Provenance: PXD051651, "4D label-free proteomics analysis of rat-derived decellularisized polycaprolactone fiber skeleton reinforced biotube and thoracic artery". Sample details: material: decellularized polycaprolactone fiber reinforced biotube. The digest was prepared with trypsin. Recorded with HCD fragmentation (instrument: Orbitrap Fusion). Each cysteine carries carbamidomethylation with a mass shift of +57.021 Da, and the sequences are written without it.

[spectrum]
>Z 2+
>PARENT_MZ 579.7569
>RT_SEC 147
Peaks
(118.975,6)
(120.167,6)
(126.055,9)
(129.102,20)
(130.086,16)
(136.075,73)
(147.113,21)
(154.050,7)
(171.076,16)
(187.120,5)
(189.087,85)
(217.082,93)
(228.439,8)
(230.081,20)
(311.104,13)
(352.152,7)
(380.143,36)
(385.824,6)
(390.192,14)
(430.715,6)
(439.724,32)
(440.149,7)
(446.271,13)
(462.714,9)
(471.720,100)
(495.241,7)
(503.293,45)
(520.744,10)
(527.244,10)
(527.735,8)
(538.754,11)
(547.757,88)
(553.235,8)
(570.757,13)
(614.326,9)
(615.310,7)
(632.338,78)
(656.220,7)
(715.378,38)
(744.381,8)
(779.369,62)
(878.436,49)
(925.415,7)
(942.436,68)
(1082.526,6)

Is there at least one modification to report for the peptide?
Yes, this peptide carries oxidation on M4.

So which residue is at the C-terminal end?
K (lysine).

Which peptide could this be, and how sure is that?
SEYM[Oxidation]EGGNKK
Probability correct: 0.99

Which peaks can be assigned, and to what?
129.102,y1-18
130.086,y1-17
136.075,Imm-Y
147.113,y1
189.087,a2
217.082,b2
311.104,int. YM[Oxidation]
352.152,a3
380.143,b3
390.192,y7^2+
439.724,y8-64^2+
440.149,int. EYM[Oxidation]
446.271,y4
462.714,y8-18^2+
471.720,y8^2+
503.293,y5
527.244,y9-18^2+
527.735,y9-17^2+
547.757,precursor-64^2+
570.757,precursor-18^2+
614.326,y6-18
615.310,y6-17
632.338,y6
656.220,b5
779.369,y7
878.436,y8-64
925.415,y8-17
942.436,y8

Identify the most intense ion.
The peak at m/z 471.720 is y8^2+: the last 8 residues (YMEGGNKK), charge 2+.

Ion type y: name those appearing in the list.
y1, y4, y5, y6, y7 and y8.

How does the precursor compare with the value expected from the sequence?
The m/z calculates to 579.7584, so the error is -2.6 ppm.

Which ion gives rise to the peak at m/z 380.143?
m/z 380.143 is b3: the first 3 residues (SEY), charge 1+.